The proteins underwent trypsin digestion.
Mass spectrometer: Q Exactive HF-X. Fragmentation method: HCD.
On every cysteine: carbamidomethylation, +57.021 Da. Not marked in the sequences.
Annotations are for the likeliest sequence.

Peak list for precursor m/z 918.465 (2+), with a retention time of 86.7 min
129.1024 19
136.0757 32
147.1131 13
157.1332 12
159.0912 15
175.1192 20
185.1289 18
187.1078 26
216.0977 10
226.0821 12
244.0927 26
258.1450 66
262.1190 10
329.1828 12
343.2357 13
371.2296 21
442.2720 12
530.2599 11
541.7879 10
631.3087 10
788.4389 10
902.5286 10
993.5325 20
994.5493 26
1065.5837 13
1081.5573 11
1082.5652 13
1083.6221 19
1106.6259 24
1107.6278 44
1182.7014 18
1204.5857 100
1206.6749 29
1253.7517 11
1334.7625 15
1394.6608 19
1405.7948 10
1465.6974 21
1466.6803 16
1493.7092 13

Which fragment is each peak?
y1 +R: 175.12
y4 +PEE: 530.26
y5 +T: 631.31
y10: 1204.59
y11 +W(+3.99): 1394.66
y12 +A: 1465.70
b2 +SV: 187.11
b3 +A: 258.15
b4 +I: 371.23
a4: 343.24
imm W: 159.09

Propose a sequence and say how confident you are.
SVAIAW(+3.99)PLSFETPEER
P(correct): 90%